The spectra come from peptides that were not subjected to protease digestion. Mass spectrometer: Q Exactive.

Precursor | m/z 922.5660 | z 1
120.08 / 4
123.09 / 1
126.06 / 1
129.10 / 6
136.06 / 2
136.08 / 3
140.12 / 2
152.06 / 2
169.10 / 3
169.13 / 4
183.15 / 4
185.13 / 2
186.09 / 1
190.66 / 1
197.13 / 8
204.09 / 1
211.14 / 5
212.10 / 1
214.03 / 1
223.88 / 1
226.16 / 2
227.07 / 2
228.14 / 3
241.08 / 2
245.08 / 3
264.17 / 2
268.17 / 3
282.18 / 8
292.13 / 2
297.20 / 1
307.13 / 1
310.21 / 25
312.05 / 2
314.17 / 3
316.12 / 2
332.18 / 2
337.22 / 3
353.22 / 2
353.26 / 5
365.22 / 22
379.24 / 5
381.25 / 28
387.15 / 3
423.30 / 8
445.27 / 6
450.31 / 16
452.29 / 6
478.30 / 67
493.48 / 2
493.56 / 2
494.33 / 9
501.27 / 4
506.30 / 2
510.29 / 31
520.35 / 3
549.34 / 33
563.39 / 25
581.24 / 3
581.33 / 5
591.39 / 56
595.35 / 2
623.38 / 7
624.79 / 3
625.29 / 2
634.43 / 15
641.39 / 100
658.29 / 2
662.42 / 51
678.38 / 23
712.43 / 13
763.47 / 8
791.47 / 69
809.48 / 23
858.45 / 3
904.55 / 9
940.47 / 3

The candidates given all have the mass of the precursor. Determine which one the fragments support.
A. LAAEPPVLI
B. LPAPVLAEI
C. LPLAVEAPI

Candidate B, LPAPVLAEI.

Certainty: confident, 99%
Annotated peaks:
641.39,y(6)+
791.47,b(8)+
478.30,b(5)+
591.39,b(6)+
662.42,b(7)+
549.34,internal PAPVLA
510.29,internal PVLAE
381.25,internal APVL
310.21,internal PVL
563.39,a(6)+
809.48,y(8)+
365.22,internal PAPV
450.31,a(5)+
634.43,a(7)+
712.43,y(7)+
904.55,precursor-H2O+
197.13,internal PV
763.47,a(8)+
282.18,b(3)+
623.38,y(6)-H2O+
445.27,y(4)+
211.14,b(2)+
379.24,b(4)+
183.15,a(2)+
169.13,internal PV-CO
169.10,internal PA
268.17,internal APV
314.17,y(3)-H2O+
332.18,y(3)+
185.13,internal LA